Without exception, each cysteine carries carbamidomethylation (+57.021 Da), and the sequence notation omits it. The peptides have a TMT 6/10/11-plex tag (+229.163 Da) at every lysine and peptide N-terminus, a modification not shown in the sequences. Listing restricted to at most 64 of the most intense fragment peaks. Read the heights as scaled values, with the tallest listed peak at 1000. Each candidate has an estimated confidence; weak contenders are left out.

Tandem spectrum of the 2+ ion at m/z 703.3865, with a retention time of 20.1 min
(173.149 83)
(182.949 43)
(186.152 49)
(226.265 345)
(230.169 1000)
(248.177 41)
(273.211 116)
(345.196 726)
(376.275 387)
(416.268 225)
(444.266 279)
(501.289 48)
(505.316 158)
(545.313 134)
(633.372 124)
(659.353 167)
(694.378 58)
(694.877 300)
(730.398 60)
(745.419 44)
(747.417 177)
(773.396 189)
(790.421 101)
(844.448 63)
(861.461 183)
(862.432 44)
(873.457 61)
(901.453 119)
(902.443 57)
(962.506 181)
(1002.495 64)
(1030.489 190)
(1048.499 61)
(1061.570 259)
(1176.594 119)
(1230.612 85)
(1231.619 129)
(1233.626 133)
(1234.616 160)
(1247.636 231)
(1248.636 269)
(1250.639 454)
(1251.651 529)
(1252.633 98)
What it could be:
  DVTNNQEK - 99%
Modified residues: only the fixed ones
Matched intensity: 60%
Taxon: Homo sapiens
Observed mass: 1404.758 Da
Interpreted peaks: 230.169 is intact tag, 345.196 is b1, 376.275 is y1, 416.268 is a2, 444.266 is b2, 505.316 is y2, 545.313 is b3, 633.372 is y3, 659.353 is b4, 694.378 is prec-H2O++, 694.877 is prec-NH3++, 747.417 is y4, 773.396 is b5, 861.461 is y5, 873.457 is a6, 901.453 is b6, 962.506 is y6, 1002.495 is a7, 1030.489 is b7, 1061.570 is y7

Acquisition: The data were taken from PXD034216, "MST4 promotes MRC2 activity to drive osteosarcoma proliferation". Source species: Homo sapiens. Conditions of this sample: strain: SaOS-2; material: osteosarcoma cells; tmt mix: MST4 overexpression and empty vector control, three replicates each. Digestion of the proteins employed trypsin. Instrument = Orbitrap Fusion; fragmentation = HCD.